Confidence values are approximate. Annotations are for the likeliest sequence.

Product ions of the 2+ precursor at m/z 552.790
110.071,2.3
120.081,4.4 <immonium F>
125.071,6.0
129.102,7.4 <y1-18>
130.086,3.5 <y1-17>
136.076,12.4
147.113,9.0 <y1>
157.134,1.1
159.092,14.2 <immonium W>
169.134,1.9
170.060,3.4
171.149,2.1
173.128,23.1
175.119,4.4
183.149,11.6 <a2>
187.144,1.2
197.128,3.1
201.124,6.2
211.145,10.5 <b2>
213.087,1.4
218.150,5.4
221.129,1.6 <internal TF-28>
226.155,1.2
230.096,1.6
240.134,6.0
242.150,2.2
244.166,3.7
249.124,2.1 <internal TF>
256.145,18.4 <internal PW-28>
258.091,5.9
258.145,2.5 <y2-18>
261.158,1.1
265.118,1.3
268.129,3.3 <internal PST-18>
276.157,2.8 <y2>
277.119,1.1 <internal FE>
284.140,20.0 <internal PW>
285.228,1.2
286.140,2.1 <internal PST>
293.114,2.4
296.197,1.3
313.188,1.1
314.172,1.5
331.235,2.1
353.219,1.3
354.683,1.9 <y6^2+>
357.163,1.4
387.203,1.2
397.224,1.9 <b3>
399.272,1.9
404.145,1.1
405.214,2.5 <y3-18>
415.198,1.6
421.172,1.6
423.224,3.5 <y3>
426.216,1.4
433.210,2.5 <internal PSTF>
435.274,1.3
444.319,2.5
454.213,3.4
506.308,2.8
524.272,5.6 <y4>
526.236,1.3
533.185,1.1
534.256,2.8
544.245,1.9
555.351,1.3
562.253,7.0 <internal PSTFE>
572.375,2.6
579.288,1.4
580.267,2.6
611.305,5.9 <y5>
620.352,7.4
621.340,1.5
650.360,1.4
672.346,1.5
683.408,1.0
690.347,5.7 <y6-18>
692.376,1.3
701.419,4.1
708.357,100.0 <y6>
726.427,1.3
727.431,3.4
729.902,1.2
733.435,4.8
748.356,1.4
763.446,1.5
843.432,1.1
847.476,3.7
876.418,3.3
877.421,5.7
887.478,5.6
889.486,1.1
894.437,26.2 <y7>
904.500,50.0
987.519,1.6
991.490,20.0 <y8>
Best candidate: LPWPSTFEK
Reliability: very high
Close rivals: none close
Modifications: none
Bond coverage: 8 of 8
From protein: Dipeptidyl peptidase 3 (g.39086, A0A1B6EWL7)
Protein positions: 159-167
Observed mass: 1103.565 Da
Order not fixed by the main ion series: none
Another precursor seems to contribute: TVGNLNAFLR (2+), giving 175.119: y1; 201.124: b2; 435.274: y3; 506.308: y4; 620.352: y5; 733.435: y6; 847.476: y7; 904.500: y8

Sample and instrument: Recorded for this sample: organism: Cuerna striata; material: spermatostyles (pooled from several males); extract: SDS-PAGE gel slice, in-gel tryptic digest; fraction: gel slice 2. Proteolytic enzyme: trypsin. The instrument was Orbitrap Fusion Lumos.